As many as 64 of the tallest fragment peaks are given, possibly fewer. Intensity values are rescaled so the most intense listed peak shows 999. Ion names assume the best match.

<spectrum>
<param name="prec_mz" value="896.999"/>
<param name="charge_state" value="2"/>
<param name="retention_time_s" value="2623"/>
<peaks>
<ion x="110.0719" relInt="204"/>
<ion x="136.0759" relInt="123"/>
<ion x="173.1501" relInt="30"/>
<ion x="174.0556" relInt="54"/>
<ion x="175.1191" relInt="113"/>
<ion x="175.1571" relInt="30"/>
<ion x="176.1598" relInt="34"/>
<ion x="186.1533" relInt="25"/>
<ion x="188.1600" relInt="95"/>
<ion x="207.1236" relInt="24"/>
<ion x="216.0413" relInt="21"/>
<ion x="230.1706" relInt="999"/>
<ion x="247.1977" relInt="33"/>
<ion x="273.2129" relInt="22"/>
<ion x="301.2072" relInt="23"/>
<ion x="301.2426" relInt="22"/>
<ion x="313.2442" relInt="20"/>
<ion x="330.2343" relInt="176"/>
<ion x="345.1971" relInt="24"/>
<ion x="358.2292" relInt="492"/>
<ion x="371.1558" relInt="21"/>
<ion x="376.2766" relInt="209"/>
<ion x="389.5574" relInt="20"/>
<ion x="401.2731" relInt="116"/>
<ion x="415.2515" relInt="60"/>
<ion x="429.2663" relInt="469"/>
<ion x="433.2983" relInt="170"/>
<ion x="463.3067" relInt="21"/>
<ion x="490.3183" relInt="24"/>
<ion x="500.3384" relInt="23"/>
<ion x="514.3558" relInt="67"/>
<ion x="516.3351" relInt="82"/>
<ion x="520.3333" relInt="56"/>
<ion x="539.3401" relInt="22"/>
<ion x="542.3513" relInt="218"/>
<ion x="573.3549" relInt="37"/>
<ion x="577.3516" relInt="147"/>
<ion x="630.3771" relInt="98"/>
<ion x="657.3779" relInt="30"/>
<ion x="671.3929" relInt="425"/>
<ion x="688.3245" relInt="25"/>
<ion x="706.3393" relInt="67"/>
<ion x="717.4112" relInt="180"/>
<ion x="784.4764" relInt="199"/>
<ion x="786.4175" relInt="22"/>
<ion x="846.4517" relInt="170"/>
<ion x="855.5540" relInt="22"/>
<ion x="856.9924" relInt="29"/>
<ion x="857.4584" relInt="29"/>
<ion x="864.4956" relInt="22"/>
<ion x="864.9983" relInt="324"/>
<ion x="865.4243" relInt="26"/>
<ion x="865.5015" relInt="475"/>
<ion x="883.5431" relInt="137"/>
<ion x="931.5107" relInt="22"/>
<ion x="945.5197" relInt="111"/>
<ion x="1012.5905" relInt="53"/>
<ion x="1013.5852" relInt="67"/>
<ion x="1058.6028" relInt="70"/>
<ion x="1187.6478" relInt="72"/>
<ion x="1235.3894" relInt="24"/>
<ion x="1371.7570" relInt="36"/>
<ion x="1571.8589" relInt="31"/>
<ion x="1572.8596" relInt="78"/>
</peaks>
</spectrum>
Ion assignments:
230.1706: tag ion
330.2343: a(1)
358.2292: b(1)
376.2766: y(1)
401.2731: a(2)
429.2663: b(2)
433.2983: y(2)
514.3558: a(3)
516.3351: y(3)-64
542.3513: b(3)
573.3549: y(4)-64
630.3771: y(5)-64
671.3929: b(4)
717.4112: y(6)-64
784.4764: b(5)
846.4517: y(7)-64
855.5540: a(6)
864.9983: p-64^2
865.5015: p-64^2+i
883.5431: b(6)
945.5197: y(8)-64
1012.5905: b(7)
1013.5852: b(7)+i
1058.6028: y(9)-64
1187.6478: y(10)-64
Best hit: [TMT6plex]-QAIELVESGGM[Oxidation]GK[TMT6plex]
Certainty: 99%
Other possibilities: n/a
Modified residues: a TMT 6/10/11-plex tag on the N-terminus, oxidation on M11 and a TMT 6/10/11-plex tag on K13; Theoretical neutral mass: 1791.9806 Da; Bond coverage: 9 of 12; Taxon: Mus musculus; Order taken from the database: S8-M11

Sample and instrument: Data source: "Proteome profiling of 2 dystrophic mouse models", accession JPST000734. The sample was taken from Mus musculus. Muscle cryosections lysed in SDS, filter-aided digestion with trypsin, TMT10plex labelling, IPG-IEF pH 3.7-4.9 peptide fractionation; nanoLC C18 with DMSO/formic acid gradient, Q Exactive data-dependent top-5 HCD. Experimental condition: strain: C57BL/6 background; material: tibialis anterior muscle; health: mixed: healthy and Duchenne muscular dystrophy models; time: 16 weeks of age; multiplexed genotypes: wild type, mdx, mdx52 (3 mice each); fraction: IEF fraction 53. Proteins were digested with trypsin. Acquired on Q Exactive with HCD.